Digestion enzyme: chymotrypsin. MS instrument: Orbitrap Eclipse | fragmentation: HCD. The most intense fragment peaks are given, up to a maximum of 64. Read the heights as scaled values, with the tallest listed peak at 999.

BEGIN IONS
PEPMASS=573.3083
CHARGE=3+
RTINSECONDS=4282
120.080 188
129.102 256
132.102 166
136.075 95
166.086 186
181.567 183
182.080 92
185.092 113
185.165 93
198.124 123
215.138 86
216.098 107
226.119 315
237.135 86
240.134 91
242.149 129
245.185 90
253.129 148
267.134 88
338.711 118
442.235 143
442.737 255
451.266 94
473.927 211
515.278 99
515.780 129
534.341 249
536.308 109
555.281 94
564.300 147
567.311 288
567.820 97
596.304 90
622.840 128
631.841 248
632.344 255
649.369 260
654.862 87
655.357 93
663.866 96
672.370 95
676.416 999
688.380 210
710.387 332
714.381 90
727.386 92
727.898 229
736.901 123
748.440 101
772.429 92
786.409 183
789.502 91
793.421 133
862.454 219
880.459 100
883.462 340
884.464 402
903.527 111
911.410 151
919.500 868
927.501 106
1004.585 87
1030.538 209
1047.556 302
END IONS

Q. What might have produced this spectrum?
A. QDVLEETNIPKRLY
Assignment confidence: high

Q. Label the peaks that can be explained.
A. 136.075 is Y immonium | 182.080 is y1 | 216.098 is a2 | 338.711 is y5++ | 451.266 is y3 | 567.311 is y9++ | 622.840 is y10-H2O++ | 631.841 is y10++ | 632.344 is y10++ isotope | 676.416 is y5 | 688.380 is y11++ | 786.409 is y13-H2O++ | 789.502 is y6 | 903.527 is y7 | 911.410 is b8-H2O | 1004.585 is y8

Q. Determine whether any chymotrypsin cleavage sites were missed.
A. 2: after L4 and L13.

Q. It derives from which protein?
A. Lon protease homolog, mitochondrial (LONP1, P36776), residues 347 to 360.

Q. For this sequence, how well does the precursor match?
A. The calculated m/z equals 573.3088; accordingly, the error equals -0.9 ppm.